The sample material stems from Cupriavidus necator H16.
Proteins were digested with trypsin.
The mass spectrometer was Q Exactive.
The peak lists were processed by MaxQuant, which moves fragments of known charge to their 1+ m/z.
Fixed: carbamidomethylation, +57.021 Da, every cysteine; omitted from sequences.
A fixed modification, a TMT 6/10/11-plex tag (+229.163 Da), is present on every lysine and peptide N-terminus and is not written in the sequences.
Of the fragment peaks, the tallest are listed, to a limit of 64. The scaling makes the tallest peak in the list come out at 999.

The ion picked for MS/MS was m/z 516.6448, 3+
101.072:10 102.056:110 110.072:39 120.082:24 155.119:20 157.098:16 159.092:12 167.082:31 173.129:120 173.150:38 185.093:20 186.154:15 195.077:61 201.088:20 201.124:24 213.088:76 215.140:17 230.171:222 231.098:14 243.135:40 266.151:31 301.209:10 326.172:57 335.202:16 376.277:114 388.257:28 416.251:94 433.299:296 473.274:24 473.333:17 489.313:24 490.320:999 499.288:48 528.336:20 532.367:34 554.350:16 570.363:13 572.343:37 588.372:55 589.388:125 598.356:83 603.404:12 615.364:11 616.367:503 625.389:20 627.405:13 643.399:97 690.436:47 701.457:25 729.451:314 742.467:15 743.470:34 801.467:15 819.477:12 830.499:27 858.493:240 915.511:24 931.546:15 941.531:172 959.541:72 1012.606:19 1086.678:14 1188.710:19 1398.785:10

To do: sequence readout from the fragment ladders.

A precursor at m/z 516.6448 with charge 3+ means a neutral mass of 1546.913 Da.

The y ions, taken from the C-terminus, build up from water plus a proton (19.018):
y1 376.277: +357.259 = K(+229.16)
y2 433.299: +57.022 = G
y3 490.320: +57.021 = G
y4 589.388: +99.068 = V
y5 690.436: +101.048 = T
y6 819.477: +129.041 = E
How far from the last y ion to MH+? 728.44 = a gap of unknown composition

Take a proton (1.007) as the start and read the b series from the N-terminus:
b1 416.251: +415.244 = W with the terminal +229.16
b3 616.367: +200.116 = a gap that may be L/I + S, or T + V (this step gives no order)
b4 729.451: +113.084 = L/I
b5 858.493: +129.042 = E
b6 959.541: +101.048 = T

The steps fix W{200.116}LETVGGK, where a mass stands for residues that they leave open. Mass does not tell L from I, so L stands for either.

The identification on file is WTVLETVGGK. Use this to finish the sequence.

TV weighs 200.116, for the gap of 200.116.
Calculated mass 1546.912 Da; observed 1546.913 Da.

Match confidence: near certain
What each peak is: 102.056: Imm-E; 157.098: internal VG; 159.092: Imm-W; 173.129: internal TV-CO; 201.124: internal TV; 213.088: internal ET-H2O; 215.140: internal LE-CO; 230.171: tag ion; 231.098: internal ET; 243.135: internal LE; 376.277: y1+; 388.257: a1+; 416.251: b1+; 433.299: y2+; 490.320: y3+; 499.288: b2-H2O+; 588.372: a3+; 589.388: y4+; 598.356: b3-H2O+; 616.367: b3+; 690.436: y5+; 701.457: a4+; 729.451: b4+; 801.467: y6-H2O+; 819.477: y6+; 830.499: a5+; 858.493: b5+; 931.546: a6+; 941.531: b6-H2O+; 959.541: b6+